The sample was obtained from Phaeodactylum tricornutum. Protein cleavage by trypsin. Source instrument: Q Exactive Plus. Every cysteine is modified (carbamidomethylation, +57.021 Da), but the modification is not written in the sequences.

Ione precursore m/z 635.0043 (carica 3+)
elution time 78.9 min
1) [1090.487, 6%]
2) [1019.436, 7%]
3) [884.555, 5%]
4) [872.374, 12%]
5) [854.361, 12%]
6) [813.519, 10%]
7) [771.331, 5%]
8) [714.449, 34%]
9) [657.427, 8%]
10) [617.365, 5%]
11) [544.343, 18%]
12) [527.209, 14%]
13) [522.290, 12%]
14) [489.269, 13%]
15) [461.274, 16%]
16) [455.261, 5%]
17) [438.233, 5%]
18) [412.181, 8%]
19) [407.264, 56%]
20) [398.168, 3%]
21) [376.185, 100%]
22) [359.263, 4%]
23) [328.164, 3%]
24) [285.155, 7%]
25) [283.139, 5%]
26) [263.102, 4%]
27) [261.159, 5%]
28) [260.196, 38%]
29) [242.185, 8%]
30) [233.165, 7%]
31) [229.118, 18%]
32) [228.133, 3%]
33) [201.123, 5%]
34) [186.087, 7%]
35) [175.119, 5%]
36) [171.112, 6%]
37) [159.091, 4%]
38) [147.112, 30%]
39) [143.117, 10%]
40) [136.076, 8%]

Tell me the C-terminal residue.
Lysine [K].

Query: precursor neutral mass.
1901.991 Da, from (m/z − 1.00728) × 3.

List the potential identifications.
- DPGQEPFTFAVGLGQVIK | 0.99

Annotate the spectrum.
  143.117 internal-AV-CO
  147.112 y1
  171.112 internal-AV
  186.087 internal-GQ
  228.133 internal-QV
  242.185 y2-H2O
  260.196 y2
  283.139 internal-PGQ
  285.155 internal-GQV
  359.263 y3
  398.168 b4
  407.264 y8²⁺
  412.181 internal-PGQE
  527.209 b5
  544.343 y5
  657.427 y6
  714.449 y7
  771.331 b7
  813.519 y8
  854.361 b8-H2O
  872.374 b8
  884.555 y9
  1019.436 b9
  1090.487 b10

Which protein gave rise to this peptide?
peptidylprolyl isomerase (PHATRDRAFT_51271, B7GDL9), residues 44 to 61.

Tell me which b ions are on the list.
b4, b5, b7, b8, b9 and b10.

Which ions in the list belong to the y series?
y1, y2, y3, y5, y6, y7, y8 and y9.

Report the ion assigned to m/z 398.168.
The identity of the m/z 398.168 peak is b4: the first 4 residues (DPGQ), charge 1+.